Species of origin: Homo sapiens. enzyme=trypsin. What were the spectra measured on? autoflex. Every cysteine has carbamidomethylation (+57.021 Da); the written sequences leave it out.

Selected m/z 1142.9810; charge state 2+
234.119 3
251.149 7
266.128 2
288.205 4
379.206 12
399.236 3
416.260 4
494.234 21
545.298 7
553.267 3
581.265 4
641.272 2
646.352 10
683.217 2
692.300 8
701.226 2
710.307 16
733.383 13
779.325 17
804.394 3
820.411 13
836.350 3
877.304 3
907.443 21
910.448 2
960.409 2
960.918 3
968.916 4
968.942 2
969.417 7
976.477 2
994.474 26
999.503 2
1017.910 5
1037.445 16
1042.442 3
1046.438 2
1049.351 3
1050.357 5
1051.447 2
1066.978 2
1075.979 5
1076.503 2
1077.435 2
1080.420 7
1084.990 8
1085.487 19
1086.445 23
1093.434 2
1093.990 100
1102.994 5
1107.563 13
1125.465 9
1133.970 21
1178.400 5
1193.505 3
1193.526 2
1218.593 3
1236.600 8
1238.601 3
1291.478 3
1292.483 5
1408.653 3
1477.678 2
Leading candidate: IHQDSES(+79.97)GDELSSSSTEQIR, secure
Chemical formula: C87H142N27O43P | Monoisotopic mass: 2283.9492 Da | Intensity explained: 81% | Bond coverage: 17 of 19 | Protein: Rho GTPase-activating protein 12 (ARHGAP12, Q8IWW6) | Location: 209-228 | Neutral mass: 2283.947 Da | Order not shown by the fragments: G8-D9, I19-R20
Marked peaks:
234.119 3 ?
251.149 7 b(2)
266.128 2 ?
288.205 4 y(2)
379.206 12 b(3)
399.236 3 y(3)-NH3
416.260 4 y(3)
494.234 21 b(4)
545.298 7 y(4)
553.267 3 a(5)
581.265 4 b(5)
641.272 2 ?
646.352 10 y(5)
683.217 2 ?
692.300 8 b(6)-H2O
701.226 2 ?
710.307 16 b(6)
733.383 13 y(6)
779.325 17 b(7)-H3PO4
804.394 3 ?
820.411 13 y(7)
836.350 3 b(8)-H3PO4
877.304 3 b(7)
907.443 21 y(8)
910.448 2 ?
960.409 2 ?
960.918 3 ?
968.916 4 y(18)-H3PO4²⁺
968.942 2 ?
969.417 7 y(18)-H3PO4²⁺ M+1
976.477 2 ?
994.474 26 y(9)
999.503 2 ?
1017.910 5 y(18)²⁺
1037.445 16 y(19)-H3PO4²⁺
1042.442 3 ?
1046.438 2 ?
1049.351 3 b(9)
1050.357 5 ?
1051.447 2 ?
1066.978 2 ?
1075.979 5 ?
1076.503 2 ?
1077.435 2 y(19)-H2O²⁺
1080.420 7 b(10)-H3PO4
1084.990 8 ?
1085.487 19 ?
1086.445 23 y(19)²⁺
1093.434 2 ?
1093.990 100 precursor-H3PO4²⁺
1102.994 5 ?
1107.563 13 y(10)
1125.465 9 ?
1133.970 21 precursor-H2O²⁺
1178.400 5 b(10)
1193.505 3 b(11)-H3PO4
1193.526 2 ?
1218.593 3 y(11)-H2O
1236.600 8 y(11)
1238.601 3 ?
1291.478 3 b(11)
1292.483 5 ?
1408.653 3 y(13)
1477.678 2 y(14)-H3PO4